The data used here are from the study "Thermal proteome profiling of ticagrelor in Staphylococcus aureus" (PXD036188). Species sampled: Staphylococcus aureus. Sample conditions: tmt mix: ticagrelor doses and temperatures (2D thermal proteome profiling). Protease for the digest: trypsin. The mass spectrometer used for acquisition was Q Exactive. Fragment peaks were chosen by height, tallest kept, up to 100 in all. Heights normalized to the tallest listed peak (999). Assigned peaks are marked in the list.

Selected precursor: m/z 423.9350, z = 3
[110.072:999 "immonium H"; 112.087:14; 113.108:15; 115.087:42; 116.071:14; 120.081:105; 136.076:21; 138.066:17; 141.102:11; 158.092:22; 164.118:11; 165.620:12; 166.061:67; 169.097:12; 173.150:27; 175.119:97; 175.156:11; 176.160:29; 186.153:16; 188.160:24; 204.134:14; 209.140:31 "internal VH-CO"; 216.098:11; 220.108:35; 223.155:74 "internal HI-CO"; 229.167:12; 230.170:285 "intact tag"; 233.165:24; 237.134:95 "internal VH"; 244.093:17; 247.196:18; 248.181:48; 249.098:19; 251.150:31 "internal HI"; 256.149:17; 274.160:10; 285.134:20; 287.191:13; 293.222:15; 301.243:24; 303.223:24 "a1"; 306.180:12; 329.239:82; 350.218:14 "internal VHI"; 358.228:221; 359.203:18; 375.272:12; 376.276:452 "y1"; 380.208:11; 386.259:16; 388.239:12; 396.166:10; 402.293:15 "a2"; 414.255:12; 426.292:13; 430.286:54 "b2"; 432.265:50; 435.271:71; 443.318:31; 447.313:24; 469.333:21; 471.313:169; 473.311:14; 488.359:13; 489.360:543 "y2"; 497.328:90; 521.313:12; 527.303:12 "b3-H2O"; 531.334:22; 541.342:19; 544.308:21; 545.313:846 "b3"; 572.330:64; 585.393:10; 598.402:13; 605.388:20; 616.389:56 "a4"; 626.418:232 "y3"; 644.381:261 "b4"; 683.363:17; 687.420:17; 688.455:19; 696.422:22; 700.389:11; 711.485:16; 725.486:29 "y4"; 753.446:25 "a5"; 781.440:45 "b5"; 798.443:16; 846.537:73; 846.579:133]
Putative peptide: (tmt)-TVDVHIK(tmt)
Est. probability: 0.95
Calculated monoisotopic mass: 1268.7858 Da | Mass error: -2.1 ppm | Share of listed intensity explained: 65% | Backbone bonds with an ion: 5 of 6 | Source protein: Heme response regulator HssR (hssR, Q99RR6) | Taxon: Staphylococcus aureus